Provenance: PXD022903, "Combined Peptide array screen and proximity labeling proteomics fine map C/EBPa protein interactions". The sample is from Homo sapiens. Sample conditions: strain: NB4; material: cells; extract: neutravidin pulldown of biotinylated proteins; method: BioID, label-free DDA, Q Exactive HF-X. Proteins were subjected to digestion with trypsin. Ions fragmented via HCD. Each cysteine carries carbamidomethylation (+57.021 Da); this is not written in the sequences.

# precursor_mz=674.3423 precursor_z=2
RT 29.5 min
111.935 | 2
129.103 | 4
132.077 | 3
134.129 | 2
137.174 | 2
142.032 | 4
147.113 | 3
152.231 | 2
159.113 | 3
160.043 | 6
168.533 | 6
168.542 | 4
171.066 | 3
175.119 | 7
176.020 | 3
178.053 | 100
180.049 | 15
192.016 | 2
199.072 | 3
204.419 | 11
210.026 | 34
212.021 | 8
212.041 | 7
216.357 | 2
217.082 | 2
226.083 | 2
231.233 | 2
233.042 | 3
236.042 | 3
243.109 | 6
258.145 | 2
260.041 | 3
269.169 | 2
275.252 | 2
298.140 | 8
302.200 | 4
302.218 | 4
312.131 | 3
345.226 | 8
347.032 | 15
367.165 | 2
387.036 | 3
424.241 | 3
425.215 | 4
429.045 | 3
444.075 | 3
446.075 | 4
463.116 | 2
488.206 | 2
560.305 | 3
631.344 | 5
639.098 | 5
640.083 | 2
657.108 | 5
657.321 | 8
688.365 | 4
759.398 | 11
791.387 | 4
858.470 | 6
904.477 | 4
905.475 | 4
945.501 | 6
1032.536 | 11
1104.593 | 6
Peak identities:
y1: 147.113
y5: 560.305
y6: 688.365
y7: 759.398
y8: 858.470
y9: 945.501
y10: 1032.536
b2: 217.082
y1-H2O: 129.103
b2-H2O: 199.072
b3-H2O: 298.140
Proposed sequence: ESVSSVAQENAVK
Est. probability: 0.90
Close rivals: none in contention
Modified residues: none | Monoisotopic mass: 1346.6678 Da | Precursor error: +1.7 ppm | Share of listed intensity explained: 15% | Backbone bonds with an ion: 8 of 12 | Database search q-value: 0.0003 | Organism: Homo sapiens | Precursor neutral mass: 1346.670 Da | Order not shown by the fragments: E1-S2, E9-V12